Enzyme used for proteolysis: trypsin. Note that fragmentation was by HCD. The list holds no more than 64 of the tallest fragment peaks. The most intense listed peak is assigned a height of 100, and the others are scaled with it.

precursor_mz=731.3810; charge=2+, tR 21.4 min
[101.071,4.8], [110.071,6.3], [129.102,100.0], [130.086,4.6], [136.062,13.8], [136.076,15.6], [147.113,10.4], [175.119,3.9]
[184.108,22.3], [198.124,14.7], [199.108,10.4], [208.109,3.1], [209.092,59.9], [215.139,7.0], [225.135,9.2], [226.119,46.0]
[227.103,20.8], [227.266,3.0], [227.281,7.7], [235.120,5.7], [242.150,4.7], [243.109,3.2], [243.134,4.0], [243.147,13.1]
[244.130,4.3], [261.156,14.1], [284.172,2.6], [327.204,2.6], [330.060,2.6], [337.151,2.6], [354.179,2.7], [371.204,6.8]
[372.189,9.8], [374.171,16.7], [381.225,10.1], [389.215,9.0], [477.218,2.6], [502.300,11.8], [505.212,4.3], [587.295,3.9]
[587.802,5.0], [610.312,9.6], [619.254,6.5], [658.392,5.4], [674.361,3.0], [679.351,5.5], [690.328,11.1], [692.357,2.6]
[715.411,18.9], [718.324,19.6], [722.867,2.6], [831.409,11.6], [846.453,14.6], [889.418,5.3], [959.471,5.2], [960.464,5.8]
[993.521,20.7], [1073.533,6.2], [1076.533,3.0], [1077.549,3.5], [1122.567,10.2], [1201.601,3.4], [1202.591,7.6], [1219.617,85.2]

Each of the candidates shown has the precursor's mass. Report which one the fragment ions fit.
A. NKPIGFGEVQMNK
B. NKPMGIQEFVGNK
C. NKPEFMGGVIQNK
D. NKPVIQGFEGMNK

Answer: C
Matched b and y ion counts: 8 for A, 8 for B, 15 for C and 8 for D.

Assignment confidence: 0.99
Peak identities: y1-H2O at 129.102; y11 at 1219.617; internal PE-H2O at 209.092; b2-NH3 at 226.119; internal PE at 227.103; y9 at 993.521; y7 at 715.411; internal PEF at 374.171; y8 at 846.453; y2 at 261.156; b2 at 243.147; y4 at 502.300; y1 at 147.113; internal PE-CO at 199.108; y10 at 1122.567; y3-NH3 at 372.189; y11++ at 610.312; b2-H2O at 225.135; y3 at 389.215; y11-NH3 at 1202.591; y3-H2O at 371.204; internal PEFMGG at 619.254; b9 at 960.464; y6 at 658.392; immonium Q at 101.071; internal IQ at 242.150; y1-NH3 at 130.086; y2-NH3 at 244.130; internal PEFM at 505.212; b11 at 1201.601; internal QN at 243.109; y12++ at 674.361; internal GGVI at 327.204; precursor-NH3++ at 722.867